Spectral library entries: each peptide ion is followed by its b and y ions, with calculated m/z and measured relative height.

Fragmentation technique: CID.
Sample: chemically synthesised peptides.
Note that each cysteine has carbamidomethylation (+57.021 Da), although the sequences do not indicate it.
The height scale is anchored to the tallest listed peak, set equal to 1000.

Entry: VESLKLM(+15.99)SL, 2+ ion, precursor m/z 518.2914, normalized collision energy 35
(219.134 : 123) <y2>
(229.118 : 401) <b2>
(279.168 : 1) <b5²⁺>
(304.178 : 1) <y5²⁺>
(316.150 : 52) <b3>
(366.169 : 25) <y3>
(404.236 : 15) <y7²⁺>
(409.228 : 20) <b7²⁺>
(429.234 : 40) <b4>
(452.744 : 135) <b8²⁺>
(468.757 : 24) <y8²⁺>
(479.253 : 52) <y4>
(557.329 : 35) <b5>
(607.348 : 125) <y5>
(670.413 : 30) <b6>
(720.432 : 80) <y6>
(807.464 : 1000) <y7>
(817.449 : 216) <b7>
(904.481 : 35) <b8>
(936.507 : 34) <y8>

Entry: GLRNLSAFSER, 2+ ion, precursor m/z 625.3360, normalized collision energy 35
(175.119 : 30) <y1>
(304.162 : 83) <y2>
(305.153 : 8) <y5²⁺>
(321.190 : 9) <b6²⁺>
(327.214 : 231) <b3>
(391.194 : 162) <y3>
(405.211 : 33) <y7²⁺>
(430.243 : 20) <b8²⁺>
(441.257 : 126) <b4>
(462.233 : 9) <y8²⁺>
(473.759 : 12) <b9²⁺>
(538.262 : 266) <y4>
(538.280 : 266) <b10²⁺>
(540.283 : 199) <y9²⁺>
(554.341 : 158) <b5>
(596.825 : 115) <y10²⁺>
(609.299 : 397) <y5>
(641.373 : 134) <b6>
(696.331 : 814) <y6>
(712.410 : 273) <b7>
(809.415 : 391) <y7>
(859.478 : 532) <b8>
(923.458 : 877) <y8>
(946.510 : 270) <b9>
(1075.553 : 1000) <b10>
(1079.559 : 2) <y9>

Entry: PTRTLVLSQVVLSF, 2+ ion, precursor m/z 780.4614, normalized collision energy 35
(253.118 : 53) <y2>
(355.209 : 443) <b3>
(366.202 : 81) <y3>
(391.250 : 26) <b7²⁺>
(456.257 : 55) <b4>
(465.271 : 36) <y4>
(498.795 : 197) <b9²⁺>
(548.330 : 315) <b10²⁺>
(564.339 : 47) <y5>
(569.341 : 85) <b5>
(597.864 : 747) <b11²⁺>
(654.406 : 394) <b12²⁺>
(668.409 : 279) <b6>
(681.411 : 78) <y12²⁺>
(692.398 : 91) <y6>
(697.922 : 1000) <b13²⁺>
(731.935 : 41) <y13²⁺>
(868.525 : 116) <b8>
(892.514 : 115) <y8>
(991.582 : 50) <y9>
(996.584 : 140) <b9>
(1095.652 : 285) <b10>
(1104.666 : 14) <y10>
(1194.720 : 398) <b11>
(1205.714 : 7) <y11>
(1307.805 : 80) <b12>
(1361.815 : 2) <y12>
(1394.837 : 31) <b13>
(1462.863 : 3) <y13>

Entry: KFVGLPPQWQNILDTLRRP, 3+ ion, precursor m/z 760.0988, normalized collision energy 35
(271.182 : 3) <y4²⁺>
(272.172 : 4) <y2>
(273.176 : 4) <b5²⁺>
(276.171 : 30) <b2>
(321.702 : 22) <b6²⁺>
(321.706 : 22) <y5²⁺>
(370.229 : 8) <b7²⁺>
(375.239 : 24) <b3>
(379.219 : 8) <y6²⁺>
(428.273 : 14) <y3>
(432.261 : 9) <b4>
(434.258 : 10) <b8²⁺>
(492.303 : 12) <y8²⁺>
(527.298 : 36) <b9²⁺>
(541.357 : 17) <y4>
(545.345 : 252) <b5>
(549.325 : 13) <y9²⁺>
(591.327 : 21) <b10²⁺>
(613.354 : 51) <y10²⁺>
(642.397 : 74) <b6>
(642.405 : 74) <y5>
(648.348 : 61) <b11²⁺>
(739.450 : 244) <b7>
(770.423 : 22) <y12²⁺>
(818.946 : 50) <b14²⁺>
(818.950 : 50) <y13²⁺>
(867.476 : 1000) <y14²⁺>
(867.509 : 1000) <b8>
(869.470 : 53) <b15²⁺>
(870.516 : 29) <y7>
(926.012 : 33) <b16²⁺>
(952.529 : 365) <y16²⁺>
(983.600 : 55) <y8>
(1002.063 : 490) <y17²⁺>
(1004.062 : 65) <b17²⁺>
(1053.588 : 18) <b9>
(1075.597 : 495) <y18²⁺>
(1097.643 : 13) <y9>
(1181.647 : 7) <b10>
(1225.701 : 3) <y10>
(1295.690 : 4) <b11>
(1408.774 : 3) <b12>
(1636.885 : 4) <b14>
(1636.892 : 4) <y13>
(1733.945 : 1) <y14>

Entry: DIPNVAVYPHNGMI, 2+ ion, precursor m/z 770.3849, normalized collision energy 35
(229.118 : 7) <b2>
(263.142 : 5) <y2>
(320.164 : 3) <y3>
(326.171 : 9) <b3>
(416.195 : 4) <y7²⁺>
(434.207 : 6) <y4>
(440.214 : 11) <b4>
(501.247 : 9) <y9²⁺>
(539.282 : 119) <b5>
(571.266 : 54) <y5>
(610.320 : 76) <b6>
(639.317 : 113) <b12²⁺>
(656.329 : 1000) <y12²⁺>
(668.318 : 285) <y6>
(704.838 : 245) <b13²⁺>
(709.388 : 301) <b7>
(712.871 : 251) <y13²⁺>
(831.382 : 531) <y7>
(872.451 : 162) <b8>
(930.450 : 157) <y8>
(969.504 : 12) <b9>
(1001.487 : 252) <y9>
(1100.556 : 36) <y10>
(1106.563 : 7) <b10>
(1214.599 : 6) <y11>
(1220.606 : 3) <b11>
(1277.627 : 4) <b12>
(1311.651 : 29) <y12>
(1408.668 : 3) <b13>
(1424.735 : 1) <y13>

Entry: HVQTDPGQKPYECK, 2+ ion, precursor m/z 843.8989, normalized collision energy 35
(237.135 : 8) <b2>
(307.143 : 24) <y2>
(365.193 : 15) <b3>
(436.186 : 5) <y3>
(466.241 : 7) <b4>
(553.769 : 20) <y9²⁺>
(581.268 : 782) <b5>
(599.249 : 11) <y4>
(626.309 : 4) <b11²⁺>
(678.321 : 20) <b6>
(696.302 : 173) <y5>
(725.835 : 24) <y12²⁺>
(735.342 : 15) <b7>
(770.846 : 15) <b13²⁺>
(775.369 : 60) <y13²⁺>
(824.397 : 35) <y6>
(863.401 : 35) <b8>
(952.456 : 8) <y7>
(991.496 : 102) <b9>
(1009.477 : 18) <y8>
(1088.548 : 52) <b10>
(1106.530 : 1000) <y9>
(1221.557 : 11) <y10>
(1251.612 : 9) <b11>
(1322.604 : 46) <y11>
(1380.654 : 35) <b12>
(1450.663 : 34) <y12>
(1549.732 : 1) <y13>

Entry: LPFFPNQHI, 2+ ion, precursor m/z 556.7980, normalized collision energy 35
(211.144 : 56) <b2>
(256.135 : 1) <y4²⁺>
(269.161 : 36) <y2>
(304.661 : 31) <y5²⁺>
(358.213 : 91) <b3>
(378.195 : 8) <y6²⁺>
(397.219 : 10) <y3>
(451.730 : 58) <y7²⁺>
(491.251 : 298) <b8²⁺>
(500.256 : 1000) <y8²⁺>
(505.281 : 148) <b4>
(511.262 : 18) <y4>
(602.334 : 5) <b5>
(608.315 : 564) <y5>
(716.377 : 5) <b6>
(755.383 : 231) <y6>
(844.435 : 74) <b7>
(902.452 : 218) <y7>
(981.494 : 20) <b8>
(999.505 : 21) <y8>

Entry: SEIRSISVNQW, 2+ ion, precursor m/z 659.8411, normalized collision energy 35
(205.097 : 45) <y1>
(217.082 : 20) <b2>
(287.153 : 1) <b5²⁺>
(330.166 : 14) <b3>
(333.156 : 79) <y2>
(387.211 : 2) <b7²⁺>
(436.745 : 3) <b8²⁺>
(447.199 : 443) <y3>
(486.267 : 135) <b4>
(493.767 : 49) <b9²⁺>
(546.267 : 68) <y4>
(551.804 : 132) <y9²⁺>
(557.796 : 503) <b10²⁺>
(573.299 : 43) <b5>
(616.325 : 74) <y10²⁺>
(633.299 : 397) <y5>
(686.383 : 582) <b6>
(746.383 : 25) <y6>
(773.415 : 151) <b7>
(833.415 : 79) <y7>
(872.484 : 1000) <b8>
(986.527 : 204) <b9>
(989.516 : 51) <y8>
(1102.600 : 26) <y9>
(1114.585 : 287) <b10>

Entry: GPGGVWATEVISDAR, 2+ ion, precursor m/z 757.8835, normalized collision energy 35
(212.103 : 4) <b3>
(246.156 : 124) <y2>
(269.124 : 26) <b4>
(361.183 : 23) <y3>
(368.193 : 190) <b5>
(395.209 : 2) <y7²⁺>
(445.733 : 3) <y8²⁺>
(448.215 : 160) <y4>
(481.251 : 8) <y9²⁺>
(554.272 : 227) <b6>
(561.299 : 191) <y5>
(574.291 : 11) <y10²⁺>
(625.309 : 178) <b7>
(652.336 : 5) <y12²⁺>
(660.367 : 174) <y6>
(726.357 : 71) <b8>
(729.373 : 57) <y14²⁺>
(789.410 : 169) <y7>
(855.400 : 56) <b9>
(890.458 : 518) <y8>
(954.468 : 84) <b10>
(961.495 : 562) <y9>
(1067.552 : 142) <b11>
(1147.574 : 1000) <y10>
(1154.584 : 41) <b12>
(1246.643 : 64) <y11>
(1269.611 : 195) <b13>
(1303.664 : 29) <y12>
(1340.648 : 16) <b14>
(1360.686 : 30) <y13>

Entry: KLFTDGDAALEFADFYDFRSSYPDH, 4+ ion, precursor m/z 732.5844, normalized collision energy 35
(242.186 : 10) <b2>
(266.114 : 4) <y4²⁺>
(271.104 : 10) <y2>
(287.800 : 5) <y7³⁺>
(303.168 : 5) <b5²⁺>
(336.823 : 3) <y8³⁺>
(353.146 : 10) <y6²⁺>
(368.156 : 29) <y3>
(375.165 : 4) <y9³⁺>
(389.193 : 20) <b7²⁺>
(389.255 : 20) <b3>
(424.711 : 16) <b8²⁺>
(429.519 : 17) <y10³⁺>
(431.196 : 37) <y7²⁺>
(460.230 : 39) <b9²⁺>
(478.542 : 11) <y11³⁺>
(490.302 : 14) <b4>
(504.730 : 58) <y8²⁺>
(516.772 : 93) <b10²⁺>
(516.885 : 93) <y12³⁺>
(531.220 : 37) <y4>
(540.564 : 23) <y13³⁺>
(562.244 : 65) <y9²⁺>
(581.293 : 141) <b11²⁺>
(589.586 : 52) <y14³⁺>
(605.329 : 25) <b5>
(618.252 : 39) <y5>
(632.601 : 90) <y15³⁺>
(643.775 : 243) <y10²⁺>
(654.827 : 269) <b12²⁺>
(662.351 : 28) <b6>
(670.295 : 190) <y16³⁺>
(690.346 : 229) <b13²⁺>
(705.284 : 173) <y6>
(717.310 : 239) <y11²⁺>
(717.653 : 239) <y18³⁺>
(741.685 : 55) <b19³⁺>
(747.859 : 51) <b14²⁺>
(770.695 : 45) <b20³⁺>
(774.823 : 708) <y12²⁺>
(775.003 : 708) <y20³⁺>
(777.378 : 46) <b7>
(799.706 : 38) <b21³⁺>
(810.342 : 700) <y13²⁺>
(813.345 : 37) <y21³⁺>
(821.393 : 87) <b15²⁺>
(848.415 : 105) <b8>
(861.385 : 15) <y7>
(883.876 : 1000) <y14²⁺>
(886.411 : 52) <b23³⁺>
(902.925 : 39) <b16²⁺>
(919.452 : 264) <b9>
(924.754 : 22) <b24³⁺>
(933.745 : 28) <y24³⁺>
(948.397 : 619) <y15²⁺>
(960.439 : 66) <b17²⁺>
(1004.939 : 157) <y16²⁺>
(1008.453 : 24) <y8>
(1032.536 : 98) <b10>
(1040.458 : 25) <y17²⁺>
(1112.023 : 8) <b19²⁺>
(1123.480 : 7) <y9>
(1133.490 : 7) <y19²⁺>
(1155.539 : 6) <b20²⁺>
(1161.579 : 76) <b11>
(1219.514 : 8) <y21²⁺>
(1280.587 : 5) <b22²⁺>
(1286.544 : 2) <y10>
(1308.647 : 39) <b12>
(1343.572 : 1) <y23²⁺>
(1379.684 : 1) <b13>
(1386.627 : 1) <b24²⁺>
(1494.711 : 2) <b14>

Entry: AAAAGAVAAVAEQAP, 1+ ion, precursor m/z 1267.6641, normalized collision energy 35
(413.214 : 1) <b6>
(512.283 : 4) <b7>
(583.320 : 20) <b8>
(614.314 : 1) <y6>
(654.357 : 26) <b9>
(685.352 : 1) <y7>
(753.425 : 69) <b10>
(756.389 : 3) <y8>
(824.462 : 54) <b11>
(855.457 : 2) <y9>
(926.494 : 1) <y10>
(953.505 : 72) <b12>
(983.516 : 1) <y11>
(1054.553 : 7) <y12>
(1081.564 : 177) <b13>
(1125.590 : 3) <y13>
(1152.601 : 1000) <b14>